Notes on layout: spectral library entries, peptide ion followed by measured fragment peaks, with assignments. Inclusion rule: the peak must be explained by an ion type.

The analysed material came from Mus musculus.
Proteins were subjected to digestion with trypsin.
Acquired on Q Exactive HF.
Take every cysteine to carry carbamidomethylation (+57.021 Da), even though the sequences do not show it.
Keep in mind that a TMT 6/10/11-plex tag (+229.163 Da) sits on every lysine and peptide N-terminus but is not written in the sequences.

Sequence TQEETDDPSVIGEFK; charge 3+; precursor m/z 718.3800
(102.056,12.1) (immonium E)
(120.081,19.5) (immonium F)
(157.098,6.3) (internal PS-28)
(167.082,24.6) (internal PS-18)
(185.092,9.8) (internal PS)
(217.082,4.0) (internal TD)
(230.171,100.0) (intact tag)
(259.093,4.1) (internal EE)
(331.218,7.5) (b1)
(332.109,5.1) (internal TDD)
(376.277,61.3) (y1)
(459.279,15.9) (b2)
(523.345,40.2) (y2)
(560.326,5.5) (a3)
(588.321,23.8) (b3)
(652.390,11.3) (y3)
(709.410,59.7) (y4)
(818.417,9.2) (b5)
(822.493,20.5) (y5)
(933.439,29.2) (b6)
(1030.450,9.4) (b7-18)
(1048.466,71.1) (b7)
(1214.540,25.2) (b9-18)
(1232.554,6.3) (b9)
Certainty: highly likely